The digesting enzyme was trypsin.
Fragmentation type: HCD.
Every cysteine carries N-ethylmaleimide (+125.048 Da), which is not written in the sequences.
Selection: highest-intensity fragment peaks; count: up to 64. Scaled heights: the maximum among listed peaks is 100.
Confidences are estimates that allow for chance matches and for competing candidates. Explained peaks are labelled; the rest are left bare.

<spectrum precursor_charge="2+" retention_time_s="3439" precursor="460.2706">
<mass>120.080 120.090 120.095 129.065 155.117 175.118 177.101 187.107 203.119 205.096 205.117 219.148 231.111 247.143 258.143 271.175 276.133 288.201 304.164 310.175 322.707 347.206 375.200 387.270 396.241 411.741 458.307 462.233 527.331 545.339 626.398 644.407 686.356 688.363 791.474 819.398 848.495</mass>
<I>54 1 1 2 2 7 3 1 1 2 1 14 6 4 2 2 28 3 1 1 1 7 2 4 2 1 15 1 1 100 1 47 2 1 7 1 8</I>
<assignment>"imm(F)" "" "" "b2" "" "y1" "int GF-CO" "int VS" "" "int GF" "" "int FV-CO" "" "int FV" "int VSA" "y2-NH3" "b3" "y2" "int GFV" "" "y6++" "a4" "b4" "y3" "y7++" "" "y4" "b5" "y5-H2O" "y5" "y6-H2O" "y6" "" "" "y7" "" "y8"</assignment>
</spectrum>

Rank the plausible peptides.
* AGFVSAVLR (0.99)

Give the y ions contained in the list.
y1, y2, y3, y4, y5, y6, y7 and y8.

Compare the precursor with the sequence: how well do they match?
m/z calculated: 460.2716. Resulting error: -2.2 ppm.

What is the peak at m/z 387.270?
The identity of the m/z 387.270 peak is y3: the last 3 residues (VLR), charge 1+.

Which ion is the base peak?
What appears at m/z 545.339 is y5, namely the last 5 residues (SAVLR), charge 1+.